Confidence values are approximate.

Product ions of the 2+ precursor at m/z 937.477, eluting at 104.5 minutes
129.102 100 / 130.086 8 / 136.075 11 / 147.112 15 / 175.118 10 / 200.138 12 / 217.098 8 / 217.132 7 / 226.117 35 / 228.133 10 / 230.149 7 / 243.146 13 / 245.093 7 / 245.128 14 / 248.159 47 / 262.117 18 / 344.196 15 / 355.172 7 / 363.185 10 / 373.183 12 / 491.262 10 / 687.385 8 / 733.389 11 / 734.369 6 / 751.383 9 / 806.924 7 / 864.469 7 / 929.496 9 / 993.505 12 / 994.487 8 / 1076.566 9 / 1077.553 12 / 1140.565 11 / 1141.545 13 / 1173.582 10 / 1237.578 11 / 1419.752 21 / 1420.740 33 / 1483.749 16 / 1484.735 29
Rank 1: FNKPFVFLM[Oxidation]IEQ[Deamidated]N[Deamidated]TK
Confidence: strong
Formula: C88H132N18O25S; Calculated mass: 1872.9332 Da; Backbone bonds with an ion: 8 of 14; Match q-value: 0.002; Measured neutral mass: 1872.939 Da
Fragment matches: y1 = 147.112, y2 = 248.159, y3 = 363.185, y6 = 734.369, y8 = 994.487, y9 = 1141.545, y12 = 1484.735, y13(2+) = 806.924, b2 = 262.117, b6 = 733.389, y1-H2O = 129.102, y1-NH3 = 130.086, y2-H2O = 230.149, y12-CH4SO = 1420.740, b2-NH3 = 245.093, b3-NH3 = 373.183, int. PFV = 344.196, int. PFVF = 491.262, int. PFVFLM[Oxidation] = 751.383

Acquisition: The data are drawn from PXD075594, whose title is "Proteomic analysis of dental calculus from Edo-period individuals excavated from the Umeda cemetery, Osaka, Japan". Sampled organism(s): Homo sapiens. Recorded for this sample: material: dental calculus (archaeological). Protease: trypsin. Instrument and fragmentation method: Q Exactive Plus, HCD.